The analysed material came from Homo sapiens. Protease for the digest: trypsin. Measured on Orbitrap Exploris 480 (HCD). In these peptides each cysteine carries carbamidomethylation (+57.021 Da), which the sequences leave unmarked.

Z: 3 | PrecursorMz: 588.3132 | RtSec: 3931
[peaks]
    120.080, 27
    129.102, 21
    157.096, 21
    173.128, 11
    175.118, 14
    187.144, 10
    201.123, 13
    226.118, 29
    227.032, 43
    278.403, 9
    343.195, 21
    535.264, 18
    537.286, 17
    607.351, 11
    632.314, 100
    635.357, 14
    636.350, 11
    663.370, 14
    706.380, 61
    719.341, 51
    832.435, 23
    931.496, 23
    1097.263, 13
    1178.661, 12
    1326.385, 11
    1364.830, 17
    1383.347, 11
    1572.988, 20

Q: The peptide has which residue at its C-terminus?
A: Arginine (R)

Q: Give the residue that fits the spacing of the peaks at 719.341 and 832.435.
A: Gap: 113.094 | Match: leucine or isoleucine (L/I) | Residue mass: 113.084

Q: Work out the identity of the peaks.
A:
mz,ion
175.118,y1
535.264,y4
632.314,y5
719.341,y6
832.435,y7
157.096,b1
635.357,b5
706.380,b6
931.496,b8
129.102,a1
607.351,a5
173.128,internal-LS-CO
201.123,internal-LS
226.118,internal-PQ

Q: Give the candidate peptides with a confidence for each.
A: (carb)-LLEHVAPQLSPSCLR
Chance of being right: 0.85
Other candidates: something unlisted (0.15)